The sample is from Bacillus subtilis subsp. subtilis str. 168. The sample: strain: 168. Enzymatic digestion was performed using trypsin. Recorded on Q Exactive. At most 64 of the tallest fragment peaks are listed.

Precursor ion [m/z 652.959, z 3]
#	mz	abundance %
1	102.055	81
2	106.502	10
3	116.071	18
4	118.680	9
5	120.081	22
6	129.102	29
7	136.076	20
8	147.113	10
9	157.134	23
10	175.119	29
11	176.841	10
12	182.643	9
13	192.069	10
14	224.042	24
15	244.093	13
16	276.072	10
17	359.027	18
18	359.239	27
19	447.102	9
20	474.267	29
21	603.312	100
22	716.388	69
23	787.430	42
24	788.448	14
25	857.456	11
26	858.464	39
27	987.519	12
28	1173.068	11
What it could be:
1) M(ox)WTYENEEAAIEDALR (confident, 98%)
Modified residues: oxidation on M1; Calculated mass: 1955.8571 Da; Protein match: Leucine dehydrogenase (yqiT, P54531); Observed mass: 1955.855 Da
Assignments:
603.312	y5+
102.055	Imm-E
716.388	y6+
787.430	y7+
858.464	y8+
474.267	y4+
175.119	y1+
359.239	y3+
136.076	Imm-Y
244.093	int EN
987.519	y9+